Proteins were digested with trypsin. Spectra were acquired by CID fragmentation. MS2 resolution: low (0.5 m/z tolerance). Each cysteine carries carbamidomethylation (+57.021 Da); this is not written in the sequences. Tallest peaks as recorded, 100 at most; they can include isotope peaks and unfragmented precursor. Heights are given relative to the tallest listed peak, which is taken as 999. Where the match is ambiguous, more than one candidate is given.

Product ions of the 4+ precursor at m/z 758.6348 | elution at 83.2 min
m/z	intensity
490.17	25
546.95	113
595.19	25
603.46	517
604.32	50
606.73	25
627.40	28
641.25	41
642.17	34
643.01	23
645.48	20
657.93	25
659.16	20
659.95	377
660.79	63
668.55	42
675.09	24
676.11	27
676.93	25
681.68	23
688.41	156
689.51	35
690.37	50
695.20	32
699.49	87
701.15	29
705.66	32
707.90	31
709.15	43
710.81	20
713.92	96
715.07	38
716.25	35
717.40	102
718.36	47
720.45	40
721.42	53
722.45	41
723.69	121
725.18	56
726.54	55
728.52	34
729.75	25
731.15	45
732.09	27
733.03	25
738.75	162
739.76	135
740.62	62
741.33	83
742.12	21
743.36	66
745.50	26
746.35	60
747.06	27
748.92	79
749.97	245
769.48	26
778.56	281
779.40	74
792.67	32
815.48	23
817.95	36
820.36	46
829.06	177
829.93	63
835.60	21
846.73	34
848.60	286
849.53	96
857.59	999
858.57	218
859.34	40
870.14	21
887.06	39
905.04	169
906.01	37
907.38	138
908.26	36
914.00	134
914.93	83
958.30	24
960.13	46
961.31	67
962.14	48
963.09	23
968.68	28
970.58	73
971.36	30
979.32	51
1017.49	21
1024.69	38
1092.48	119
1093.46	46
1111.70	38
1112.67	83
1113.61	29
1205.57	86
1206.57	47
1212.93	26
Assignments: 699.49: y13^2 | 749.97: y14^2 | 778.56: y15^2 | 829.06: y16^2 | 857.59: y17^2 | 914.00: y18^2 | 979.32: b9 | 1092.48: b10 | 1205.57: b11 | 603.46: b11^2 | 659.95: b12^2 | 688.41: b13^2 | 738.75: b14^2 | 848.60: y17-18^2 | 905.04: y18-18^2 | 546.95: b10^2 or y16-18^3 | 1093.46: b10 iso1 | 1206.57: b11 iso1
Peptide matches:
1) YMDNDVVAAIILGTGTNAAYVEHANAIPK: 99%
PTMs: none
Chemical formula: C134H211N35O43S
Intensity explained: 51%
Bond coverage: 8 of 28
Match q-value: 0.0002
Observed mass: 3030.510 Da
Order not shown by the fragments: Y1-A9, N17-K29